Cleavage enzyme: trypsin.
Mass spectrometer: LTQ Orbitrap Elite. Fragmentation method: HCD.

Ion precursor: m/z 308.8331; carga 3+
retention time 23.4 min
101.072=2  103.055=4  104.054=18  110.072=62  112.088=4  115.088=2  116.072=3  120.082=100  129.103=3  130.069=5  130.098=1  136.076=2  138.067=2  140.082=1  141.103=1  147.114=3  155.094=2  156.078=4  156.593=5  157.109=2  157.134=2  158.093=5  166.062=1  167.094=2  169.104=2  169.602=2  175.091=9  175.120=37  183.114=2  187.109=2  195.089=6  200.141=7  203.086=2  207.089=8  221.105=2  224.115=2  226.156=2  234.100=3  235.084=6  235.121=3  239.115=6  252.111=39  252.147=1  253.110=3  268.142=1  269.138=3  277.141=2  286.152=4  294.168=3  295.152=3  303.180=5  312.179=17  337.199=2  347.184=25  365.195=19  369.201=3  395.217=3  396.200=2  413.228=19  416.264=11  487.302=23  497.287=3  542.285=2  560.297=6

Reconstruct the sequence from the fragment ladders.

Precursor m/z = 308.8331, charge = 3+, neutral mass = 923.477 Da.

y ladder as read from the C-terminus, with water plus a proton (19.018) as the base:
y1 175.120: +156.102 = R
y2 312.179: +137.059 = H
y3 413.228: +101.049 = T
y4 560.297: +147.069 = F
From the end of the y ladder to the whole peptide (MH+): 364.19 = an unresolved gap

The b series goes from the N-terminus, and its starting value is a proton (1.007):
b2 252.111: +251.104 = a gap, perhaps H + N
b3 365.195: +113.084 = L/I

What the steps support is <251.104>LFTHR; they leave the rest open. Each L may be isoleucine.

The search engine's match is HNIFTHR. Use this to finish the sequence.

The gap of 251.104 is HN, calculated 251.102.
The peptide's calculated mass is 923.473 Da.

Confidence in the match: 99%
Ion assignments: 120.082 is immonium F, 110.072 is immonium H, 252.111 is b(2), 175.120 is y(1), 347.184 is b(3)-H2O, 365.195 is b(3), 413.228 is y(3), 312.179 is y(2), 560.297 is y(4), 235.084 is b(2)-NH3, 239.115 is internal TH, 156.593 is y(2)^2, 158.093 is y(1)-NH3, 112.088 is immonium R-NH3, 295.152 is y(2)-NH3, 234.100 is b(2)-H2O, 395.217 is y(3)-H2O, 294.168 is y(2)-H2O, 396.200 is y(3)-NH3, 157.109 is y(1)-H2O, 224.115 is a(2), 542.285 is y(4)-H2O, 221.105 is internal TH-H2O